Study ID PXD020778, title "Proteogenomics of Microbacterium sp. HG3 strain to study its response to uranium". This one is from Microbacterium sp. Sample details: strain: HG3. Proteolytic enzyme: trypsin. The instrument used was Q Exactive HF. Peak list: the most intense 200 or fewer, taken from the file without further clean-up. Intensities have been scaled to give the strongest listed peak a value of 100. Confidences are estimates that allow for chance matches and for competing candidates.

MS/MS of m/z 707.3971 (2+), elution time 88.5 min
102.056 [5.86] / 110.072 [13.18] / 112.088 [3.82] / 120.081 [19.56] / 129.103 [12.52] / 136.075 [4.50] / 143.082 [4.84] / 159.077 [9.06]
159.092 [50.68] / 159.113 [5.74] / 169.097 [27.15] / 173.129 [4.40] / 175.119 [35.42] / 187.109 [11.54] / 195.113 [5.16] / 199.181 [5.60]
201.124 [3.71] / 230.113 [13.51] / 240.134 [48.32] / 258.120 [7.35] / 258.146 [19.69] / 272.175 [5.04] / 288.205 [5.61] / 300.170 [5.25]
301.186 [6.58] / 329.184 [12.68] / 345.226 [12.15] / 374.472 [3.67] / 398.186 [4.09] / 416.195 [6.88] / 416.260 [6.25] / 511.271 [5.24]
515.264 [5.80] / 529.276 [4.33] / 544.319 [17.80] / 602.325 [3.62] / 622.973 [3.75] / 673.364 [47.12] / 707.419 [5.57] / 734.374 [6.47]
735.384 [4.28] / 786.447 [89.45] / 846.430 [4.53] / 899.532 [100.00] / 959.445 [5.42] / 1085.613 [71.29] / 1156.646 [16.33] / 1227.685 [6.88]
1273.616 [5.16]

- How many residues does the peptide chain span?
  Peptide length = 13 residues.

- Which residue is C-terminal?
  Arginine (R).

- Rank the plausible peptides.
  VSAAWLIEQAGIR - 99%

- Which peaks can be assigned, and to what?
  899.532 (y8+), 786.447 (y7+), 1085.613 (y9+), 159.092 (W immonium), 240.134 (b3-H2O+), 673.364 (y6+), 175.119 (y1+), 169.097 (b2-H2O+), 258.146 (b3+), 544.319 (y5+), 1156.646 (y10+), 230.113 (int(SAA)), 329.184 (b4+), 345.226 (y3+), 187.109 (b2+), 159.077 (int(SA)), 416.195 (int(SAAW)), 1227.685 (y11+), 301.186 (a4+), 416.260 (y4+), 102.056 (E immonium), 515.264 (b5+), 159.113 (a2+), 288.205 (y2+), 300.170 (int(WL)), 272.175 (int(WL-CO)), 143.082 (int(AA)), 112.088 (R-NH3 immonium)

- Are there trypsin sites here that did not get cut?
  No missed cleavages.

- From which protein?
  UDP-N-acetylmuramate dehydrogenase (NMQ05_14410, A0ACD4B494, Microbacterium maritypicum), residues 304 to 316 (other genes whose proteins hold it: 1).